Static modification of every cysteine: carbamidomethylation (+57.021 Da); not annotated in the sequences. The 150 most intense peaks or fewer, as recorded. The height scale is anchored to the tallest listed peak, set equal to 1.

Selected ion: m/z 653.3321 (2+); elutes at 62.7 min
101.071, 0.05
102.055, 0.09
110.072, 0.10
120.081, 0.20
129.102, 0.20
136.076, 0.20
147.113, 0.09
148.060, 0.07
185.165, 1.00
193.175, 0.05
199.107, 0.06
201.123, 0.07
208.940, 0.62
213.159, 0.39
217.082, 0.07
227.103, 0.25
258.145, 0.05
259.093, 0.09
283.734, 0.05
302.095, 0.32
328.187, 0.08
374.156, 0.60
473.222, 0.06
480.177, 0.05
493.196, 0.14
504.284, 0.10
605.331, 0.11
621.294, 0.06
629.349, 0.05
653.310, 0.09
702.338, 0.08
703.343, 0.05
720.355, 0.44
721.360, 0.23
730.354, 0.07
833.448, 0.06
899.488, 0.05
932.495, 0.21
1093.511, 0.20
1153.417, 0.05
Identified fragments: 148.060: y1 +E | 374.156: y3 +PE | 473.222: y4 +V | 730.354: y6 +EK | 1093.511: y9 +DTF | 213.159: b2 +VI | 328.187: b3 +D | 833.448: b7 | 932.495: b8 +V | 259.093: y2-H2O | 185.165: a2 | 199.107: internal-PE-CO | 217.082: internal-DT | 227.103: internal-PE | 258.145: internal-EK | 493.196: internal-DTFE | 504.284: internal-FEKV | 102.055: immonium E | 120.081: immonium F
Best candidate: VIDTFEKVPEE
Confidence: very high
Competing matches: none in contention
Error: -0.3 ppm | Share of listed intensity explained: 56% | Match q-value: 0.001 | Observed mass: 1304.650 Da | Order not shown by the fragments: V1-I2, T4-F5, E6-K7, P9-E10

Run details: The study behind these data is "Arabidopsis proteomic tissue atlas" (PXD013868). Sample organism: Arabidopsis thaliana. Conditions of this sample: strain: Columbia-0; genotype: wild type. Enzyme: trypsin. Spectra were recorded on Q Exactive HF using HCD fragmentation.